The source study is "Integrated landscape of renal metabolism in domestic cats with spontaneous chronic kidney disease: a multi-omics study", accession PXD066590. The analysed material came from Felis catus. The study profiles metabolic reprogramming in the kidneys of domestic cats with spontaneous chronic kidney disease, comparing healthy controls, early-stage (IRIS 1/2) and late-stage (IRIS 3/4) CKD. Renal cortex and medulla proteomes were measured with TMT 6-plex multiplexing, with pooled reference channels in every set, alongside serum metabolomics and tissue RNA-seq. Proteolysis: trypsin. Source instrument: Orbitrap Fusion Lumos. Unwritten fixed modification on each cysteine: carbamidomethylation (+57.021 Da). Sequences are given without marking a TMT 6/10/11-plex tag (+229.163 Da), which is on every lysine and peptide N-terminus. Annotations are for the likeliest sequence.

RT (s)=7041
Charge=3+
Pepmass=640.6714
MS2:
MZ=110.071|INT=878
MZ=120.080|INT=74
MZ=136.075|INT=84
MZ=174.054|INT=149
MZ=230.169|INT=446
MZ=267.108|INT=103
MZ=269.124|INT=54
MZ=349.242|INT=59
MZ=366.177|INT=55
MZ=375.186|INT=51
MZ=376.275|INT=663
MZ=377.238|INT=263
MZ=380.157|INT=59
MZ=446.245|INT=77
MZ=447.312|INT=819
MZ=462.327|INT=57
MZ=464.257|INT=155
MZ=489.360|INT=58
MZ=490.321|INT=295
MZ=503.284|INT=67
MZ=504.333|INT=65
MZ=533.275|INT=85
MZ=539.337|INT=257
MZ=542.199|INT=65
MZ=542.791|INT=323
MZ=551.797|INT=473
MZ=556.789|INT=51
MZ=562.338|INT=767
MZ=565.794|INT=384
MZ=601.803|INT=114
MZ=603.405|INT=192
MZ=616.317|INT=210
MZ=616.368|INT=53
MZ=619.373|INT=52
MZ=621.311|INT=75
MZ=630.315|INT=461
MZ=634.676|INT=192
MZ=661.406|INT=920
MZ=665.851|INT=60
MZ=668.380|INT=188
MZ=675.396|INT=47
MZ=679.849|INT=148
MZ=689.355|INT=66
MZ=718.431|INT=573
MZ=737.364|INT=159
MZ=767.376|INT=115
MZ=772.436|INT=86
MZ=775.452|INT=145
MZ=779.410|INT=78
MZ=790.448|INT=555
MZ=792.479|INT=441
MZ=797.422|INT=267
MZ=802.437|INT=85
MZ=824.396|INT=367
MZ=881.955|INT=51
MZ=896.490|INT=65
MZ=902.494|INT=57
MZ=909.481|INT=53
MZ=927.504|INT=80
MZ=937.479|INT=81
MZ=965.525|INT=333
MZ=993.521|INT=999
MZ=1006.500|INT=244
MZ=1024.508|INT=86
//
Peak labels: 376.275 is y1 +K | 539.337 is y2 +Y | 668.380 is y3 +E | 797.422 is y4 +E | 896.490 is y5 +V | 446.245 is b2 +DT | 533.275 is b3 +S | 767.376 is b5 +FS | 824.396 is b6 +G | 937.479 is b7 +L | 1024.508 is b8 +S | 779.410 is y4-H2O | 1006.500 is b8-H2O | 909.481 is a7 | 120.080 is imm(F) | 136.075 is imm(Y) | 230.169 is whole tag
Interpretation: DTSFSGLSVEEYK (prob. 99%)
Modifications: only the fixed ones | Chemical formula: C80[13C]8H136N16[15N]2O29 | Error: -0.3 ppm | Share of listed intensity explained: 22% | Bond coverage: 10 of 12 | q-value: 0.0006 | From protein: Mitochondrial nucleoid factor 1 (UQCC2, A0ABI7YS05)